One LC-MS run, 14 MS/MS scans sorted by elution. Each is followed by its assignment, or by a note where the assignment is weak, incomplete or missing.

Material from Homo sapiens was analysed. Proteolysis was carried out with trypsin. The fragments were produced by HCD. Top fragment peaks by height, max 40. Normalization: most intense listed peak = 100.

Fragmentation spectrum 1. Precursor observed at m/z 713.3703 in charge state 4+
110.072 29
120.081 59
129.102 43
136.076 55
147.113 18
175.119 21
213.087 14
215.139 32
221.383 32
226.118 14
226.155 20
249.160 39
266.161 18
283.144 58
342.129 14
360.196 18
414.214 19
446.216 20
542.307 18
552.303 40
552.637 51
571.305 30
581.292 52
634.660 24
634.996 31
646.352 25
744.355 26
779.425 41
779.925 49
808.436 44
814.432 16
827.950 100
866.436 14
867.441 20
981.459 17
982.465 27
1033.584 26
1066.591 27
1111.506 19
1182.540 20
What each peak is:
827.950  y14^2
136.076  imm Y
552.637  y14^3 iso1
779.925  y13^2 iso1
808.436  y6
779.425  y13^2
552.303  y14^3
249.160  a2
110.072  imm H
1033.584  y8
175.119  y1
414.214  b3
542.307  b4
342.129  internal PDE
Leading candidate: YIHKPTNPDEPPVAEQPKPLYPYR as its M+1 isotope (85%)
Modified residues: none
Molecular formula: C133H197N33O37
Explained intensity: 44%

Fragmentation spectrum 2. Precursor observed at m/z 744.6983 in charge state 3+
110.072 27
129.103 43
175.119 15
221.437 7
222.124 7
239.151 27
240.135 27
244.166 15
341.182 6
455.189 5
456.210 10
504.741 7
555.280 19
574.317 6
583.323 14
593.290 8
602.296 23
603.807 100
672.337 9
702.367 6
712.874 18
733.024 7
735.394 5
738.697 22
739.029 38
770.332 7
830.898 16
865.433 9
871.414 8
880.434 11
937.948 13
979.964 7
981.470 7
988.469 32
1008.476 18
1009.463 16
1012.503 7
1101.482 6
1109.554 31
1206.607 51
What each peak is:
603.807  y9^2
1206.607  y9
739.029  p-NH3^3
988.469  y16^2
1109.554  y8
110.072  imm H
239.151  b2-H2O
240.135  b2-NH3
738.697  p-H2O^3
555.280  y8^2
1008.476  b9-H2O
830.898  y13^2
1009.463  b9-NH3
175.119  y1
937.948  y15^2
880.434  y14^2
456.210  b4-NH3
672.337  y10^2
865.433  y6
871.414  b8-H2O
504.741  b9-H2O^2
979.964  y16-NH3^2
1012.503  y7
341.182  b3-NH3
702.367  y5
455.189  internal STEH
Leading candidate: QKTDVSTEHPPFYYNIHR (99%)
Modified residues: none
Molecular formula: C101H146N28O30
Error: -1.3 ppm
Explained intensity: 76%

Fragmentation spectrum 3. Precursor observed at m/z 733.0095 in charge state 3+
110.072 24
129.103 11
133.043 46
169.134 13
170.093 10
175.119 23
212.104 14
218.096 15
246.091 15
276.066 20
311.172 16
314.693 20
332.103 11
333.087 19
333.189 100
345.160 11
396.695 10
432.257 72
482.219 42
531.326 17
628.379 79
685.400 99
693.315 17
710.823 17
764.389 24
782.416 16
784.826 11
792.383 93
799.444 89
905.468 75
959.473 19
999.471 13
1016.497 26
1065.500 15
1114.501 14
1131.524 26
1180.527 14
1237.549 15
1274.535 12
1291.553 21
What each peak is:
333.189  y3
685.400  y7
792.383  b7
799.444  y8
628.379  y6
905.468  b8
432.257  y4
133.043  imm C(cam)
482.219  b4
1016.497  y10
1131.524  y11
110.072  imm H
764.389  a7
175.119  y1
1291.553  y12
276.066  internal C(cam)D
314.693  y6^2
333.087  internal C(cam)DG
959.473  y9
531.326  y5
693.315  b6
782.416  y8-NH3
311.172  internal PNV
1237.549  b11
1065.500  b9
218.096  a2
246.091  b2
212.104  internal PN
1180.527  b10
1114.501  y11-NH3
999.471  y10-NH3
1274.535  y12-NH3
332.103  internal GC(cam)N
784.826  b14^2
345.160  b3
396.695  b7^2
Leading candidate: NMVHPNVIC(cam)DGC(cam)NGPVVGTR as its M+1 isotope (90%)
Modified residues: carbamidomethylation on C9 and carbamidomethylation on C12
Molecular formula: C89H146N30O29S3
Explained intensity: 96%

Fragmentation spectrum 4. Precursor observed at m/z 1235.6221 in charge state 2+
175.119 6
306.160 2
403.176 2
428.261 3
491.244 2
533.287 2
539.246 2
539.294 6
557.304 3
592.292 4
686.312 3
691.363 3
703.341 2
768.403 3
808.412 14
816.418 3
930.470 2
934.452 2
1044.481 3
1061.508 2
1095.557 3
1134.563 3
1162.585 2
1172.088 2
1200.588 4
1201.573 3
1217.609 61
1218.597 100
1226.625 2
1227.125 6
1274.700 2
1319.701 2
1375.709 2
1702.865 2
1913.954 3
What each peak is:
1227.125  p-NH3^2
539.294  b5-H2O
592.292  y5
557.304  b5
428.261  b4
768.403  b7
1913.954  y17
1134.563  y10
691.363  y6
1095.557  b10
1226.625  p-H2O^2
1702.865  y15
1375.709  y12
1162.585  b21^2
934.452  y8
491.244  y4
Leading candidate: KGNKEPNPMVQLSIQDVTQESK (90%)
Modified residues: none
Molecular formula: C104H176N30O37S
Error: -9.6 ppm
Explained intensity: 17%

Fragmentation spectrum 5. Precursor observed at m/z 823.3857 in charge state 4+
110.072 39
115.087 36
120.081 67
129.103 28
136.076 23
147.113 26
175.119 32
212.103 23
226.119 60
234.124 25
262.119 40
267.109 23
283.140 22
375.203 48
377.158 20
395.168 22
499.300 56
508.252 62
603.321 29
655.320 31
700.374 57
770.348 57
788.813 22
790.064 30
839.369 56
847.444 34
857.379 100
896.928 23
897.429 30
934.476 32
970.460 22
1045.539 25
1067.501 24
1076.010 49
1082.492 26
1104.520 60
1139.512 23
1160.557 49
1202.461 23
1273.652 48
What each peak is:
857.379  b7
120.081  imm F
508.252  b4
1104.520  y21^2
226.119  internal PQ
700.374  y6
770.348  b6
499.300  y4
839.369  b7-H2O
1076.010  y20^2
262.119  internal NF
110.072  imm H
847.444  y7
175.119  y1
934.476  y8
655.320  b5
897.429  y17^2 iso1
1082.492  b9
234.124  internal NF-CO
1067.501  y20-NH3^2
1139.512  b10
212.103  internal PN
896.928  y17^2
267.109  b2
970.460  y18^2
283.140  internal PQG
395.168  b3
377.158  b3-H2O
Leading candidate: HEQIFDSPQGPNFNGPHGPGNQSFSNPLNR as its M+1 isotope (90%)
Modified residues: none
Molecular formula: C143H205N45O46
Explained intensity: 74%

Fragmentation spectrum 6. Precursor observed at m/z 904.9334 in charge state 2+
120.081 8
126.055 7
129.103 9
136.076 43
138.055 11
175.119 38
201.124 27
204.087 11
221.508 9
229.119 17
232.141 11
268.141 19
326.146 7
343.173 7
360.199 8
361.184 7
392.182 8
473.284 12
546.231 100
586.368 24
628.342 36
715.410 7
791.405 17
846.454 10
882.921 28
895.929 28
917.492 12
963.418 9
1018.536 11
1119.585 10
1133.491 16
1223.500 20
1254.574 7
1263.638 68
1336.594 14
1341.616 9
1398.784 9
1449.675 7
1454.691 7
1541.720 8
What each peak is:
546.231  b4
1263.638  y12
136.076  imm Y
175.119  y1
895.929  p-H2O^2
586.368  y5
1223.500  b11
268.141  b2
1336.594  b12
473.284  y4
917.492  y8
1018.536  y9
232.141  y2
846.454  y7
1119.585  y10
963.418  b9
1541.720  y14
360.199  y3
715.410  y6
1449.675  b13
343.173  y3-NH3
Leading candidate: (pyro)-QRYDGSTTAMEILQGR (99%)
Modified residues: cyclisation to pyroglutamate on the N-terminus
Molecular formula: C75H121N23O27S
Error: -0.0 ppm
Explained intensity: 65%

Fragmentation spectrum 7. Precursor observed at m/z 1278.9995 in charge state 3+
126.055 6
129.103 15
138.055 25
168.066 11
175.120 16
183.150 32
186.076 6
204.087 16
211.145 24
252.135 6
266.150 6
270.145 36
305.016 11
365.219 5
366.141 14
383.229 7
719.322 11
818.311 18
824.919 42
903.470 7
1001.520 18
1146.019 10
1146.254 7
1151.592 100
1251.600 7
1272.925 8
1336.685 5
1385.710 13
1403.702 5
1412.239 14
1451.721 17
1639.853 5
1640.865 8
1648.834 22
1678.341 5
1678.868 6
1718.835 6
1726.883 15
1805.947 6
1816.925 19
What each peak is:
824.919  y15^2
270.145  b3
1648.834  y15
1816.925  y17
1001.520  y19^2
175.120  y1
1726.883  y33^2
1385.710  y26^2
383.229  b4
266.150  internal PPA
252.135  b3-H2O
1678.341  y32^2
365.219  b4-H2O
Leading candidate: TAPLPPASQTTPLQMALN(deam)GKPAPPPQSQSPEVEQLGR (55%)

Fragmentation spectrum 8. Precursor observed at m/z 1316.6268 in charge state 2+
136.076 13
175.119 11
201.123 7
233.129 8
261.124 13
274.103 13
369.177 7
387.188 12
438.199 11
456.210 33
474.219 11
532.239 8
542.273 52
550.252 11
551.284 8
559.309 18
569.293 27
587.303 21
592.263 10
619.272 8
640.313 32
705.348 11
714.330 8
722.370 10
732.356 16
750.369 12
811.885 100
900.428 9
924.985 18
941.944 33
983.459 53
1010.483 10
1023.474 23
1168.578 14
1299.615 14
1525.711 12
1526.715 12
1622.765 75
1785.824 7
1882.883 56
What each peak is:
811.885  y15^2
1622.765  y15
1882.883  y17
983.459  y9
542.273  y4
941.944  y17^2
456.210  b5-H2O
640.313  internal PPEMGK
569.293  b6-H2O
1023.474  y18^2
587.303  b6
559.309  a6
732.356  b7-H2O
1168.578  y11
1299.615  y12
274.103  internal SEG
136.076  imm Y
261.124  internal YP
1526.715  y14 iso1
387.188  internal LSEG
750.369  b7
1525.711  y14
474.219  b5
175.119  y1
722.370  a7
1010.483  b9
233.129  internal YP-CO
1785.824  y16
201.123  b2
Leading candidate: SLSEGLYPYPPEMGKPATGDFGYR (99%)
Modified residues: none
Molecular formula: C120H174N28O37S
Error: +2.9 ppm
Explained intensity: 87%

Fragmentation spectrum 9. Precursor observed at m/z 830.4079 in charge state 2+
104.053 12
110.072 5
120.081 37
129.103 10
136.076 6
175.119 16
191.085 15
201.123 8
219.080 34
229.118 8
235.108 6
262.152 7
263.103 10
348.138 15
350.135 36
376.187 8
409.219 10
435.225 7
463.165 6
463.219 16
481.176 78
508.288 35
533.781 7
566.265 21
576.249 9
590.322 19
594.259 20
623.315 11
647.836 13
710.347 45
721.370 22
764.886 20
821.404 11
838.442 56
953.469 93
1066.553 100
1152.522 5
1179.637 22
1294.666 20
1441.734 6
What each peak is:
1066.553  y9
953.469  y8
481.176  b4
838.442  y7
710.347  y6
120.081  imm F
350.135  internal SFD
508.288  y4
219.080  b2
721.370  y12^2
1179.637  y10
566.265  a5
1294.666  y11
594.259  b5
764.886  y13^2
590.322  y10^2
463.219  internal SFDI
175.119  y1
348.138  b3-H2O
191.085  a2
647.836  y11^2
104.053  imm M
623.315  y5
821.404  p-H2O^2
263.103  internal FD
409.219  y3
576.249  b5-H2O
376.187  internal FDI
201.123  internal DI-CO
229.118  internal DI
533.781  y9^2
262.152  y2
1441.734  y12
235.108  internal SF
463.165  b4-H2O
1152.522  b10
Leading candidate: MSFDIIDKSDVFSR (99%)
Modified residues: none
Molecular formula: C73H114N18O24S
Error: +2.3 ppm
Explained intensity: 97%

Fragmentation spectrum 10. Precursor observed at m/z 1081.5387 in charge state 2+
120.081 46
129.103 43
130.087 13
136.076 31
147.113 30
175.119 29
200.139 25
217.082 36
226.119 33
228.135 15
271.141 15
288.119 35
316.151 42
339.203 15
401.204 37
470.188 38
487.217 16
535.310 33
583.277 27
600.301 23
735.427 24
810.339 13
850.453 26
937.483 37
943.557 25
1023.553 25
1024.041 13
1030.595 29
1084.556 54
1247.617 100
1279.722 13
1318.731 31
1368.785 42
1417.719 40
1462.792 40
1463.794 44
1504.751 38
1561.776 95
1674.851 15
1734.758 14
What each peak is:
1247.617  y11
1561.776  y15
1084.556  y10
120.081  imm F
129.103  y1-H2O
316.151  b3
1417.719  y13
470.188  b5-NH3
1504.751  y14
937.483  y9
217.082  b2
535.310  y5
136.076  imm Y
147.113  y1
583.277  b6-NH3
850.453  y8
200.139  internal NL-CO
735.427  y7
600.301  b6
487.217  b5
1674.851  y16
271.141  internal VGN
228.135  internal NL
130.087  y1-NH3
Leading candidate: TDVGNLGSGIYFSDSLSTSIK as its M+1 isotope (90%)
Modified residues: none
Molecular formula: C94H149N23O35
Explained intensity: 66%

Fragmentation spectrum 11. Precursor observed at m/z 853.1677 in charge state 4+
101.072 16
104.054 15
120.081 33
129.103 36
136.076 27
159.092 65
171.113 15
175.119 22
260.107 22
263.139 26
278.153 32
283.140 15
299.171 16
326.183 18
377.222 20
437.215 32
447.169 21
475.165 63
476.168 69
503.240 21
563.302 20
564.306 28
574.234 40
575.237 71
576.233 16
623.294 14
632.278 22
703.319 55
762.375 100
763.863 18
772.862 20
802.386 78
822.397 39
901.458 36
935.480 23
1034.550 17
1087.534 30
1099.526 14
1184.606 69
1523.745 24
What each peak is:
762.375  y14^2
802.386  y7
159.092  imm W
703.319  y6
822.397  b15^2
901.458  y8
120.081  imm F
437.215  internal PGPGQ
1087.534  y9
1523.745  y14
632.278  y5
175.119  y1
503.240  y4
772.862  b14^2
326.183  y3-NH3
763.863  b14-H2O^2
101.072  a1
299.171  b3
283.140  internal PGQ
104.054  imm M
171.113  internal AV
623.294  internal PGPGQW
Leading candidate: QAVMSAQHFVSTEQVELPGPGQWVVAEC(cam)PAR as its M+1 isotope (90%)
Modified residues: carbamidomethylation on C28
Molecular formula: C149H230N42O46S2
Explained intensity: 53%

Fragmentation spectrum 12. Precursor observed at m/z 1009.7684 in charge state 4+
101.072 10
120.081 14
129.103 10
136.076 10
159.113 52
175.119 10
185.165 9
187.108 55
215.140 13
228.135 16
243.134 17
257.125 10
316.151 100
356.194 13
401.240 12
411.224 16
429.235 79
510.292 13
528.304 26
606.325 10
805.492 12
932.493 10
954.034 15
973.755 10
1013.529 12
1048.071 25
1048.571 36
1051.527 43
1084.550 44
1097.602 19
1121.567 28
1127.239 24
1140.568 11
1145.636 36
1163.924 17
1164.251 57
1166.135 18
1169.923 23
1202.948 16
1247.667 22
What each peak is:
316.151  b3
429.235  b4
187.108  b2
159.113  a2
1084.550  y30^3
1051.527  y29^3
1145.636  y10
1048.571  y9
528.304  b5
1048.071  y20^2
1127.239  y31^3
1169.923  y32^3
1247.667  y23^2
1097.602  y21^2
1166.135  y22^2
243.134  internal EL
1202.948  y33^3
411.224  b4-H2O
228.135  internal VQ
954.034  y18^2
120.081  imm F
510.292  b5-H2O
356.194  internal VQQ
215.140  internal EL-CO
805.492  y7
401.240  a4
175.119  y1
136.076  imm Y
101.072  imm Q
257.125  internal QQ
Leading candidate: SVELVQQVDEDDAIYHVTSPALGGHTKPQDFVILASR as its M+1 isotope (90%)
Modified residues: none
Molecular formula: C178H280N48O59
Explained intensity: 82%

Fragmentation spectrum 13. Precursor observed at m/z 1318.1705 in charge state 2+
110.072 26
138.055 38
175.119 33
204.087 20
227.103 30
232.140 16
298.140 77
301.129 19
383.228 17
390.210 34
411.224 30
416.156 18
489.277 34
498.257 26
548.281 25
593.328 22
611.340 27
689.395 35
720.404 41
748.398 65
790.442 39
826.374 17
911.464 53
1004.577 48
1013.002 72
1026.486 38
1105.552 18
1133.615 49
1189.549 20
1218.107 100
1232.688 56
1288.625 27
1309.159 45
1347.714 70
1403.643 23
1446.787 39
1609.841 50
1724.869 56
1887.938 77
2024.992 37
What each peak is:
1218.107  y22^2
1887.938  y17
298.140  internal PEA
1013.002  y18^2
1347.714  y13
748.398  b7
1724.869  y16
1232.688  y12
911.464  b8
1609.841  y15
1133.615  y11
1004.577  y10
1309.159  p-H2O^2
720.404  a7
790.442  y8
1446.787  y14
1026.486  b9
2024.992  y18
689.395  y7
489.277  y5
390.210  y4
175.119  y1
227.103  internal PE
411.224  internal PEAL
611.340  b6
1288.625  b11
110.072  imm H
498.257  b5
548.281  internal PEALH
1403.643  b12
593.328  b6-H2O
1189.549  b10
301.129  internal HY
416.156  internal HYD
232.140  y2
Leading candidate: VTPEALHYDYVDVETLTSIVSAGR (99%)
Modified residues: none
Molecular formula: C117H183N29O40
Error: +3.3 ppm
Explained intensity: 93%

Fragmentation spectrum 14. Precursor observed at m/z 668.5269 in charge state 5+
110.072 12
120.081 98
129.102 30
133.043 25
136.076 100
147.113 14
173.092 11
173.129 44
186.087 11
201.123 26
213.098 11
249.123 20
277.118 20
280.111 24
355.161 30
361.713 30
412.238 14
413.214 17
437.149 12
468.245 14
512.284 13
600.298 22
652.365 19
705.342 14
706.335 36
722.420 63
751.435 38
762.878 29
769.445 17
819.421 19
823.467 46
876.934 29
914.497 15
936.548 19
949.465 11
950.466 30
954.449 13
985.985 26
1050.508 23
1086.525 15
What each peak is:
136.076  imm Y
120.081  imm F
751.435  b7-H2O
706.335  y12^2
950.466  y16^2
129.102  y1-H2O
876.934  y15^2
762.878  y13^2
985.985  y17^2
133.043  imm C(cam)
1050.508  y18^2
277.118  internal FE
249.123  internal FE-CO
819.421  y14^2
652.365  b6-H2O
769.445  b7
1086.525  y9
914.497  b8-H2O
705.342  y6
147.113  y1
437.149  internal C(cam)FE
110.072  imm H
173.092  a2
949.465  y8
Leading candidate: EALKLDVYC(cam)FEAFDLLTSHHMLTAQEEK (90%)
Modified residues: carbamidomethylation on C9
Molecular formula: C149H228N36O47S2
Error: -0.5 ppm
Explained intensity: 63%